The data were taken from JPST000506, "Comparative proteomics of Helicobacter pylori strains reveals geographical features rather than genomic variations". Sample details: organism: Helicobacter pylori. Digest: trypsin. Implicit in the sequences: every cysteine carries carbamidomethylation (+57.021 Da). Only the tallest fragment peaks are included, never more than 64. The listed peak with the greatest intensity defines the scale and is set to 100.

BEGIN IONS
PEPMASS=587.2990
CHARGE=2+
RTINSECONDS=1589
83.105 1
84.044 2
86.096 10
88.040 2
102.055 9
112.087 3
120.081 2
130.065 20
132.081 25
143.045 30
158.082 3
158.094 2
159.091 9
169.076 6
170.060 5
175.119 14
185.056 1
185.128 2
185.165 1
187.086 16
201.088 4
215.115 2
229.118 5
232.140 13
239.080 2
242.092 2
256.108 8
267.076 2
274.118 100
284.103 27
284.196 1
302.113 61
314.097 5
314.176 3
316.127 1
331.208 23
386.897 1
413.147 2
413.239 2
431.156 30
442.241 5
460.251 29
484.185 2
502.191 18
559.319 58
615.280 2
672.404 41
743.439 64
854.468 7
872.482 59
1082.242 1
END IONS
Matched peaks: 175.119 = y1+, 232.140 = y2+, 331.208 = y3+, 460.251 = y4+, 559.319 = y5+, 672.404 = y6+, 743.439 = y7+, 872.482 = y8+, 302.113 = b2+, 431.156 = b3+, 502.191 = b4+, 615.280 = b5+, 158.094 = y1-NH3+, 215.115 = y2-NH3+, 442.241 = y4-H2O+, 854.468 = y8-H2O+, 284.103 = b2-H2O+, 413.147 = b3-H2O+, 484.185 = b4-H2O+, 88.040 = a1+, 274.118 = a2+, 185.128 = int(AL), 201.088 = int(EA), 229.118 = int(VE), 284.196 = int(ALV), 314.176 = int(EAL), 316.127 = int(WE), 413.239 = int(EALV), 84.044 = E-H2O immonium, 86.096 = L/I immonium, 102.055 = E immonium, 112.087 = R-NH3 immonium, 159.091 = W immonium
Interpretation: DWEALVEVGR [almost certain]
PTMs: none | Formula: C52H80N14O17 | Precursor mass error: +0.7 ppm | Share of listed intensity explained: 82% | Bonds covered: 8 of 9 | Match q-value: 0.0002